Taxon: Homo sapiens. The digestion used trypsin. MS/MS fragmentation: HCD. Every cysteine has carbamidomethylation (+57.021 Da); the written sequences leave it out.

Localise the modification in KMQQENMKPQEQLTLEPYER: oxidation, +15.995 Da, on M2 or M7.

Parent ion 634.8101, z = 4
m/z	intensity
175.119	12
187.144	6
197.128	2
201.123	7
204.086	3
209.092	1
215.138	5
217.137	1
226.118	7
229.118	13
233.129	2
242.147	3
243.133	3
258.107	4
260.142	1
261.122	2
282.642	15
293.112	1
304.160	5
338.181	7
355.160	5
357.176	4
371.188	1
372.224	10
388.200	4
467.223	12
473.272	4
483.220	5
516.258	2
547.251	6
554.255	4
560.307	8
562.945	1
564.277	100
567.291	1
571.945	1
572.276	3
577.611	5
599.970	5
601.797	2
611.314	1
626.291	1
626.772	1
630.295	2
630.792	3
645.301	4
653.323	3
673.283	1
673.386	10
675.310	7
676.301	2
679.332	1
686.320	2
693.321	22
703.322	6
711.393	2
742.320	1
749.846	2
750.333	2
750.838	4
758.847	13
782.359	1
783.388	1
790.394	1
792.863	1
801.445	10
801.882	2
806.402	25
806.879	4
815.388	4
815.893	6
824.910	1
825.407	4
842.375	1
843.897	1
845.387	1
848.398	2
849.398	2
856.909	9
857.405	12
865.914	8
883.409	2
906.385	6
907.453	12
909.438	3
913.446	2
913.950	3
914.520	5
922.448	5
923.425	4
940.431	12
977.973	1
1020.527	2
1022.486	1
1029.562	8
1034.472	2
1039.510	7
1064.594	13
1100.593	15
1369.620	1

The modification is placed on M7, which gives KMQQENM[Oxidation]KPQEQLTLEPYER. M7 fits b3 at 388.200, b4 at 516.258 and b5 at 645.301; the alternative, M2, fails to.

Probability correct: 0.99
Labelled peaks: 175.119 y1, 304.160 y2, 467.223 y3, 564.277 y4, 282.642 y4++, 693.321 y5, 806.402 y6, 907.453 y7, 1020.527 y8, 260.142 b2, 388.200 b3, 516.258 b4, 645.301 b5, 906.385 b7, 1034.472 b8, 630.295 b10++, 758.847 b12++, 815.388 b13++, 865.914 b14++, 577.611 b14+++, 922.448 b15++, 547.251 y4-NH3, 675.310 y5-H2O, 742.320 b6-NH3, 842.375 b7-CH4SO, 749.846 b12-H2O++, 750.333 b12-NH3++, 806.879 b13-NH3++, 856.909 b14-H2O++, 857.405 b14-NH3++, 913.446 b15-H2O++, 977.973 b16-H2O++, 187.144 int(LT-CO), 197.128 int(LT-H2O), 215.138 int(LT), 226.118 int(PQ), 233.129 int(PY-CO), 242.147 int(QL), 243.133 int(LE), 258.107 int(QE), 261.122 int(PY), 293.112 int(YE), 355.160 int(PQE), 371.188 int(EQL), 483.220 int(PQEQ), 630.792 b10++ M+1, 815.893 b13++ M+1, 913.950 b15-H2O++ M+1